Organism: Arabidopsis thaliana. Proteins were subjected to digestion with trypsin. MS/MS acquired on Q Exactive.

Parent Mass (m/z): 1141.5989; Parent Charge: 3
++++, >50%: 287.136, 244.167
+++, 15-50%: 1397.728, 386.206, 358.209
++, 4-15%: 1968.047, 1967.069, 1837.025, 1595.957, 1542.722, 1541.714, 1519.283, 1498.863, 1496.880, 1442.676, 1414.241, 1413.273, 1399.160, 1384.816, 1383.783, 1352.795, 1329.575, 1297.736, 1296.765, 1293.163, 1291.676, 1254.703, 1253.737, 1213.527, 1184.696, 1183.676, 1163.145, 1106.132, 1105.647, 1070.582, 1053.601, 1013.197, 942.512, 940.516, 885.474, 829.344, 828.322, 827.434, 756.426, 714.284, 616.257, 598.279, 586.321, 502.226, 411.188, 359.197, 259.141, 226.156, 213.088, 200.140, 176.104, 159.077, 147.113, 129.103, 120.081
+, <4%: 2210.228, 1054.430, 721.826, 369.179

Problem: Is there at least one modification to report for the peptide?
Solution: Yes, the following: carbamidomethylation on K23.

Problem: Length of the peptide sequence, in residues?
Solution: 31 residues long.

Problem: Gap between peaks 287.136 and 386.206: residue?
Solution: Gap: 99.070 | Match: valine (V) | Residue mass: 99.068

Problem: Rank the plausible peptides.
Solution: TGQVPDPTSTDNPEFQIVLSIIK(cam)EGLQVDPK 90%

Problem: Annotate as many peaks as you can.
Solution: 147.113 -> y1, 244.167 -> y2, 359.197 -> y3, 586.321 -> y5, 756.426 -> y7, 885.474 -> y8, 1070.582 -> y9, 1183.676 -> y10, 1296.765 -> y11, 1383.783 -> y12, 1496.880 -> y13, 1595.957 -> y14, 2210.228 -> y19, 1105.647 -> y19^2+, 1413.273 -> y25^2+, 1519.283 -> y27^2+, 159.077 -> b2, 287.136 -> b3, 386.206 -> b4, 598.279 -> b6, 1213.527 -> b12, 129.103 -> y1-H2O, 226.156 -> y2-H2O, 369.179 -> b4-NH3, 259.141 -> a3, 358.209 -> a4, 213.088 -> internal PD, 411.188 -> internal PDPT, 616.257 -> internal PTSTDN, 120.081 -> immonium F

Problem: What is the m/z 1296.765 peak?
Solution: At m/z 1296.765 the ion is y11, which denotes the last 11 residues (IIKEGLQVDPK), charge 1+.

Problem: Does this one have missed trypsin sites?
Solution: Zero missed sites.

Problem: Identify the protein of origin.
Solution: Adenosylhomocysteinase 1 (SAHH1, O23255), residues 160 to 190 (other genes whose proteins hold it: 3).